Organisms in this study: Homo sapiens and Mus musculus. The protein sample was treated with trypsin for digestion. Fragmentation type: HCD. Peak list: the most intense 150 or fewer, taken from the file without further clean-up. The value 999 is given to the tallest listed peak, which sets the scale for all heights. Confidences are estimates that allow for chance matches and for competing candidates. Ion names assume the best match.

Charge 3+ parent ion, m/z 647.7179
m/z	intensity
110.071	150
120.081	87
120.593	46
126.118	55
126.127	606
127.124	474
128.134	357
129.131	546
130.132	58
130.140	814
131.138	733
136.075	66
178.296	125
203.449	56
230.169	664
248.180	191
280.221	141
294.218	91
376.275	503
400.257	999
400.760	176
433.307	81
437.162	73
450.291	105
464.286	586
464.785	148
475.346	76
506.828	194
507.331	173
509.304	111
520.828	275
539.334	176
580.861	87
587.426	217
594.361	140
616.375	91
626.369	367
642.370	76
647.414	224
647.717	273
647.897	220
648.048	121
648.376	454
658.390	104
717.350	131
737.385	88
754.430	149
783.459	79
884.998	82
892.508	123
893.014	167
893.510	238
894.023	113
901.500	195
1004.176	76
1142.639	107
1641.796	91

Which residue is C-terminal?
Lysine, K.

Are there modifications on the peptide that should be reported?
Yes, the peptide bears a TMT 6/10/11-plex tag on the N-terminus, a TMT 6/10/11-plex tag on K1 and a TMT 6/10/11-plex tag on K10.

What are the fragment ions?
376.275	y1 +K[TMT6plex]
539.334	y2 +Y
626.369	y3 +S
754.430	y4 +Q
901.500	y5 +F
1142.639	y7 +QI
587.426	b1 +[TMT6plex]-K[TMT6plex]
294.218	b1 2+
400.257	b3 2+ +PD
464.286	b4 2+ +Q
520.828	b5 2+ +I
594.361	b6 2+ +F
658.390	b7 2+ +Q
647.717	precursor 3+
120.081	immonium F
136.075	immonium Y
230.169	whole tag
126.118	reporter ion
126.127	reporter ion
127.124	reporter ion
128.134	reporter ion
129.131	reporter ion
130.132	reporter ion
130.140	reporter ion
131.138	reporter ion
400.760	b3 2+ 13C
464.785	b4 2+ 13C
648.048	precursor 3+ 13C

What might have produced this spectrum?
[TMT6plex]-K[TMT6plex]PDQIFQSYK[TMT6plex]
How sure: 0.99
Alternative assignments: none in contention

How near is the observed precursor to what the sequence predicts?
The m/z calculates to 647.7186, so the error is -1.1 ppm.

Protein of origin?
Ubiquitin carboxyl-terminal hydrolase 47 (Usp47, Q8BY87, Mus musculus), residues 701 to 710.

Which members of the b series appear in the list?
b1, b3, b4, b5, b6 and b7.

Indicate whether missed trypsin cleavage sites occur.
No missed cleavages.